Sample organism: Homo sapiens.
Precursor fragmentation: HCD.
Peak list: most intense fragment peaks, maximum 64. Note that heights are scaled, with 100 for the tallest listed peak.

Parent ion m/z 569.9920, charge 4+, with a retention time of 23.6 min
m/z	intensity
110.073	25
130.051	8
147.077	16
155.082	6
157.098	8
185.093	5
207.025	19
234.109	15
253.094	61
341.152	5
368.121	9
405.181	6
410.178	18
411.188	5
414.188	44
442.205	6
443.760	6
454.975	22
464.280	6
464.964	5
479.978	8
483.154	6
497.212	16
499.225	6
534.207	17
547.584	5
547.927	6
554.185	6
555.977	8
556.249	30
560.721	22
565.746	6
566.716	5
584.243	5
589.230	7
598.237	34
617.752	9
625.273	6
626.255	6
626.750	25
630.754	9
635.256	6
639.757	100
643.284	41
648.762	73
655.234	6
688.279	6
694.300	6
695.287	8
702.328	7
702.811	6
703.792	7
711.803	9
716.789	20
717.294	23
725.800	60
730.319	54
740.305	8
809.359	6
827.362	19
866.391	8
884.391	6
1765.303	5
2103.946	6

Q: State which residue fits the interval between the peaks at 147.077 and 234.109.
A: That is a gap of 87.032, so it matches serine (S) (residue mass 87.032).

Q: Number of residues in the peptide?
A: 24 residues in total.

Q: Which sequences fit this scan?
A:
- DHDDATSTHSAGTPGPSSGGHASQ: firm

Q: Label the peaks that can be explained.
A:
ion	m/z
immonium H	110.073
y1-17	130.051
y1	147.077
PG internal	155.082
PS-28 internal	157.098
PS internal	185.093
y2	234.109
b2	253.094
b3	368.121
y9-18^2	405.181
y9^2	414.188
y4	442.205
b4	483.154
y5	499.225
b10^2	534.207
b5	554.185
y6	556.249
b11-18^2	560.721
b12-18^2	589.230
b12^2	598.237
y7-18	625.273
y7-17	626.255
b13-18^2	639.757
y7	643.284
b13^2	648.762
b6	655.234
b14-18^2	688.279
b15-18^2	716.789
b15-18^2 isotope	717.294
b15^2	725.800
y8	730.319
y9-18	809.359
y9	827.362
y10	884.391

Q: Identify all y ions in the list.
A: y1, y2, y4, y5, y6, y7, y8, y9 and y10.